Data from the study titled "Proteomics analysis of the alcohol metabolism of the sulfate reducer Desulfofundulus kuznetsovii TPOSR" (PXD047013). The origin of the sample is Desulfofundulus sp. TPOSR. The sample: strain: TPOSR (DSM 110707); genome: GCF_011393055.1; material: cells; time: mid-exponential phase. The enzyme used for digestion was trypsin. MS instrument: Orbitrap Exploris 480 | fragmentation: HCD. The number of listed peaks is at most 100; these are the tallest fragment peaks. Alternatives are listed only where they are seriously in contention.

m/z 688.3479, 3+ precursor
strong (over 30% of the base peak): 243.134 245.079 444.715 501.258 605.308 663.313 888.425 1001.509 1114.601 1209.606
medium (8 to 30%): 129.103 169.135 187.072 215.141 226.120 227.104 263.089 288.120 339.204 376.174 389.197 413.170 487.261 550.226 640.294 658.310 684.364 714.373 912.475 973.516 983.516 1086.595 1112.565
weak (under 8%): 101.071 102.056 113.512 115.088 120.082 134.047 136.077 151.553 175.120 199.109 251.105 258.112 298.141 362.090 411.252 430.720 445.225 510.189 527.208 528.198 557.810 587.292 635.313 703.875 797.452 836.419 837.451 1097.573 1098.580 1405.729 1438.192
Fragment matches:
175.120 y1 +R
411.252 y3 +HV
684.364 y5 +SW
797.452 y6 +L
912.475 y7 +D
983.516 y8 +A
1112.565 y9 +E
1209.606 y10 +P
605.308 y10++
1405.729 y12 +PV
258.112 b2 +QE
658.310 b6
527.208 b5-H2O
528.198 b5-NH3
640.294 b6-H2O
836.419 b8-H2O
101.071 a1
288.120 ETG internal
298.141 PEA internal
413.170 PEAD internal
102.056 immonium E
Match: QETGELPVPEADLSWHVR - 99%
Mass error: +4.8 ppm
Cleavages seen: 10 of 17
Protein match: DUF1156 domain-containing protein (GFC01_12360, A0A6N7ISJ9)
Position in protein: 247-264